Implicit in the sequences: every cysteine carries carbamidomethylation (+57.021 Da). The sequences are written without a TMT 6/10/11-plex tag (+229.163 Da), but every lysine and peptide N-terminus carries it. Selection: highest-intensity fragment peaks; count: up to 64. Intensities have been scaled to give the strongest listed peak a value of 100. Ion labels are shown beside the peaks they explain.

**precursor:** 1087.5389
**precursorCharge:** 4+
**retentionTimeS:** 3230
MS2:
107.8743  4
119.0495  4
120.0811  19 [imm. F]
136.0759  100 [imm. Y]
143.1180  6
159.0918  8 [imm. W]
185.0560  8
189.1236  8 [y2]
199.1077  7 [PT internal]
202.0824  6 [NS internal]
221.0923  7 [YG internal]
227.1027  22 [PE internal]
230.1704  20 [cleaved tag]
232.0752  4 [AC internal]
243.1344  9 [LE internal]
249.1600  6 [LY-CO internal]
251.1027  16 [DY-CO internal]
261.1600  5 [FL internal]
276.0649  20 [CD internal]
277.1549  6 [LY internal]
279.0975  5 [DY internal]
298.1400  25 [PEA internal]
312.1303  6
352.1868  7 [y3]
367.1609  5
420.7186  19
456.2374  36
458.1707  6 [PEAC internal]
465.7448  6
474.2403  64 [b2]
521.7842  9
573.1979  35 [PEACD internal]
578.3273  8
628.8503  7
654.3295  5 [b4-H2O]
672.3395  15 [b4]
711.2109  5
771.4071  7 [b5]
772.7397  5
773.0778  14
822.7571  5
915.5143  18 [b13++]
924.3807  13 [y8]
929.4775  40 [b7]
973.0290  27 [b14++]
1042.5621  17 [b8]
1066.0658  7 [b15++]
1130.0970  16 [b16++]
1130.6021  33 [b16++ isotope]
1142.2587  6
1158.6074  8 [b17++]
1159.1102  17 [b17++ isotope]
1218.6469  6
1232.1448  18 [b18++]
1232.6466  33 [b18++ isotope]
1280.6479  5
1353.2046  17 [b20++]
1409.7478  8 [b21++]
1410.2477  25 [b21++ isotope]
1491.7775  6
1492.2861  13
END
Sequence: EDPTVSALLTSEKDWQGFLELYLQNSPEACDYGL [0.90]
Mods: only the fixed ones
Chemical formula: C189[13C]8H298N42[15N]2O64S
Theoretical neutral mass: 4346.1346 Da
Bonds covered: 16 of 33
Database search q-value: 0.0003
Source protein: Glutathione S-transferase omega-1 (GSTO1, P78417)
Measured neutral mass: 4346.126 Da

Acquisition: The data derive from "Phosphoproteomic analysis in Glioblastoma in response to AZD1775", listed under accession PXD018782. The sample material stems from Homo sapiens. Digestion was done with trypsin. For these spectra the fragmentation method was HCD.